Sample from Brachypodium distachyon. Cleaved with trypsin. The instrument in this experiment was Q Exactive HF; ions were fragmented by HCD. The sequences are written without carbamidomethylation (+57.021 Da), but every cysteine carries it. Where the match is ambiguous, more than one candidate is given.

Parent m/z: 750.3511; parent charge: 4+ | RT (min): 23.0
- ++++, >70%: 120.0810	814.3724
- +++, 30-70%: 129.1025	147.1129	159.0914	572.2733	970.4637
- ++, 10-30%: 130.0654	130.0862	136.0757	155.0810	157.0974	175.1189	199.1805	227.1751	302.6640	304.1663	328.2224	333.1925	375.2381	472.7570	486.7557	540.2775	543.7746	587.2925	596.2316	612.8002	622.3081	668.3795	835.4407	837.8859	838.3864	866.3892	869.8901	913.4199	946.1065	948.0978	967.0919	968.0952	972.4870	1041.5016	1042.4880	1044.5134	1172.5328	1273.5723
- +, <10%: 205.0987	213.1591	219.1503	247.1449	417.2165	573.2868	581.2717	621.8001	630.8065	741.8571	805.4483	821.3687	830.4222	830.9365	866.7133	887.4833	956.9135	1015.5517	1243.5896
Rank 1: VGFVFREHNSSPGYYDGRYWTM[Oxidation]WK
P(correct): 0.99
Other possibilities: -
Calculated monoisotopic mass: 2997.3657 Da
Precursor mass error: +3.2 ppm
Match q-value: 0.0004
Neutral mass: 2997.375 Da
Order not fixed by the main ion series: V4-E7, G13-D16, G17-W20, T21-M22
What each peak is: y1 147.1129, y2 333.1925, y4 581.2717, y8++ 572.2733, y12++ 821.3687, y13++ 869.8901, y14++ 913.4199, y15++ 956.9135, y22+++ 948.0978, y23+++ 967.0919, b2 157.0974, b3 304.1663, b7 835.4407, b8 972.4870, b8++ 486.7557, b9++ 543.7746, b10++ 587.2925, b11++ 630.8065, y1-NH3 130.0862, y8-CH4SO++ 540.2775, y13-CH4SO++ 837.8859, b11-NH3 1243.5896, b11-H2O++ 621.8001, b11-NH3++ 622.3081, a2 129.1025, int(PG) 155.0810, int(GF) 205.0987, int(FV-CO) 219.1503, int(FV) 247.1449, int(PGYYD) 596.2316, immonium F 120.0810, immonium Y 136.0757, immonium W 159.0914, y13-CH4SO++ 13C 838.3864